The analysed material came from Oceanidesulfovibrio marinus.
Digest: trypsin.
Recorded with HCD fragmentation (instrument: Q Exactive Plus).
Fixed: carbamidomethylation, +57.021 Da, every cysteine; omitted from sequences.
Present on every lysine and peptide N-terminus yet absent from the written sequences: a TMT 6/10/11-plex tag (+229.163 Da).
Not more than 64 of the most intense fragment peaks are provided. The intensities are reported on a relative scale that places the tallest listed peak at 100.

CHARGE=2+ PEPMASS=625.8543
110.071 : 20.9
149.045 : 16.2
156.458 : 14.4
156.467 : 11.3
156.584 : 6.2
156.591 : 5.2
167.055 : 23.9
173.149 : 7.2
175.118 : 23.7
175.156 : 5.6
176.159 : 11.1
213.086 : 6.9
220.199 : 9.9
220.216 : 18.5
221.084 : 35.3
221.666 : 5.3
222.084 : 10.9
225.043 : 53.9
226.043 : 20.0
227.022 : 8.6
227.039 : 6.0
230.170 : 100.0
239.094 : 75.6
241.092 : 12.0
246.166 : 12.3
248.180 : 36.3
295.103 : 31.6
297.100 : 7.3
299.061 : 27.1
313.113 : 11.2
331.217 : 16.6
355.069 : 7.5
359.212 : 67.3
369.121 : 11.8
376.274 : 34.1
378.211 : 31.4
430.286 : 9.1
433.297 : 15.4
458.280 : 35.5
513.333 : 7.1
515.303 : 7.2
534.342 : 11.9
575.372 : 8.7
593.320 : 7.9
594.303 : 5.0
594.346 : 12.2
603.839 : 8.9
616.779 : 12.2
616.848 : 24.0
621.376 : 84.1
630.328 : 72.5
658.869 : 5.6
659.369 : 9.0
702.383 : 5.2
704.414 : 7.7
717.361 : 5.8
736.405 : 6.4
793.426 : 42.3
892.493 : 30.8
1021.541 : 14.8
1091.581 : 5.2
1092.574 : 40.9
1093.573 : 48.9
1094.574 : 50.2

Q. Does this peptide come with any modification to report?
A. Negative.

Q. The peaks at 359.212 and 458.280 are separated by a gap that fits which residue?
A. A difference of 99.068 is observed; it matches valine (V), residue mass 99.068.

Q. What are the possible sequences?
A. EVGDSTGK, firm, 99%

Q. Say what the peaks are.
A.
- 230.170: tag ion
- 621.376: y4
- 630.328: b4
- 359.212: b1
- 793.426: y6
- 458.280: b2
- 376.274: y1
- 892.493: y7
- 616.848: precursor-18^2
- 331.217: a1
- 433.297: y2
- 534.342: y3
- 430.286: a2
- 515.303: b3
- 736.405: y5
- 717.361: b5

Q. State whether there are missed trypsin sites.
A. Missed cleavages: none.